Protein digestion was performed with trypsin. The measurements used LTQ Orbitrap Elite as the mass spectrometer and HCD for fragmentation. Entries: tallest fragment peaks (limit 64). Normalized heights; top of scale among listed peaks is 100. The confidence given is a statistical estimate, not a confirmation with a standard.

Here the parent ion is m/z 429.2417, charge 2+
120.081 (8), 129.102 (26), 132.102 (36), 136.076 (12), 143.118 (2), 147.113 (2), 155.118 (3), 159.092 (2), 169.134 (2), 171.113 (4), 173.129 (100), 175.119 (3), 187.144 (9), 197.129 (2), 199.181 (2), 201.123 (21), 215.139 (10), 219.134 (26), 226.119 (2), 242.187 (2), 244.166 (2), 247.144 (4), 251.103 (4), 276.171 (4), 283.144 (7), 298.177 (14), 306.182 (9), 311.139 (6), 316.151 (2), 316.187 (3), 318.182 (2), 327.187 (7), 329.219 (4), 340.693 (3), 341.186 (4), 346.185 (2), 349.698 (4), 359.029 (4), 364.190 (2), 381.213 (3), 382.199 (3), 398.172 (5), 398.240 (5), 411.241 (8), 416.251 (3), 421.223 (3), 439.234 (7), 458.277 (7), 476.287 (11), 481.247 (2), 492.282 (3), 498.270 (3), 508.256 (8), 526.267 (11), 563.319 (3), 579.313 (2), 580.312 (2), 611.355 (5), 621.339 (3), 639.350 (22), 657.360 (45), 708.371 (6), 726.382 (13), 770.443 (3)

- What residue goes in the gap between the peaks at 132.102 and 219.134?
  Spacing 87.032 -> serine (S), residue mass 87.032.

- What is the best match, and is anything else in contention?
  - SLKFYSL	0.99

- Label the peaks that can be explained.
  132.102: y1, 219.134: y2, 382.199: y3, 657.360: y5, 770.443: y6, 201.123: b2, 329.219: b3, 476.287: b4, 639.350: b5, 726.382: b6, 364.190: y3-H2O, 458.277: b4-H2O, 621.339: b5-H2O, 708.371: b6-H2O, 173.129: a2, 611.355: a5, 242.187: internal LK, 251.103: internal YS, 276.171: internal KF, 283.144: internal FY-CO, 311.139: internal FY, 398.172: internal FYS, 439.234: internal KFY, 526.267: internal KFYS, 120.081: immonium F, 136.076: immonium Y

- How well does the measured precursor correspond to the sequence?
  The error is -0.7 ppm relative to the theoretical m/z of 429.2420.

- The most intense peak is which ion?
  The peak at m/z 173.129 is a2: the first 2 residues (SL), charge 1+, minus CO.